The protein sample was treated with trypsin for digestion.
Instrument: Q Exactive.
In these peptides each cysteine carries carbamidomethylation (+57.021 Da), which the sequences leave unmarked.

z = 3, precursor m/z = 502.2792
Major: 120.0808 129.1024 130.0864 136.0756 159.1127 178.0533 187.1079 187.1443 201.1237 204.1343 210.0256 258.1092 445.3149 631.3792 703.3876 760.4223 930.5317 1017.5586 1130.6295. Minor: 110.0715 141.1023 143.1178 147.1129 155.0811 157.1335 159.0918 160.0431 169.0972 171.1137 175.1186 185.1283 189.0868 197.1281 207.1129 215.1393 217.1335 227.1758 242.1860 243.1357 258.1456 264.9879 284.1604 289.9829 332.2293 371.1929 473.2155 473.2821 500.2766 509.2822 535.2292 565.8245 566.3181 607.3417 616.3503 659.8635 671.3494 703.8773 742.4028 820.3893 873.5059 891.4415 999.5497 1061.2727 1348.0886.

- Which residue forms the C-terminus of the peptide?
  That is lysine (K).

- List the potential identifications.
  VSSTLSGLEGELKGK
Probability: 0.99
Other candidates: none

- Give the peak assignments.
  [(129.10, "y1-H2O"), (130.09, "y1-NH3"), (143.12, "int(GL-CO)"), (147.11, "y1"), (159.11, "a2"), (169.10, "b2-H2O"), (171.11, "int(GL)"), (187.11, "b2"), (187.14, "int(TL-CO)"), (189.09, "int(ST)"), (197.13, "int(TL-H2O)"), (201.12, "int(LS)"), (204.13, "y2"), (215.14, "int(TL)"), (242.19, "int(LK)"), (243.14, "int(LE)"), (258.15, "int(LSG)"), (332.23, "y3"), (445.31, "y4"), (500.28, "y10-H2O^2"), (509.28, "y10^2"), (565.82, "y11^2"), (607.34, "y12-H2O^2"), (616.35, "y12^2"), (631.38, "y6"), (659.86, "y13^2"), (671.35, "b14-NH3^2"), (703.39, "y14^2"), (742.40, "y7-H2O"), (760.42, "y7"), (873.51, "y8"), (930.53, "y9"), (999.55, "y10-H2O"), (1017.56, "y10")]

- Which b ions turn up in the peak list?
  b2.

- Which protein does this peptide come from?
  Arginine kinase 1 (Argk1, P48610), residues 152 to 166.

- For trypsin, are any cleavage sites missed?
  The count is 1, after K13.

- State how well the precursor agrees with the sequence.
  Compared with the calculated m/z (502.2788), the error amounts to +0.9 ppm.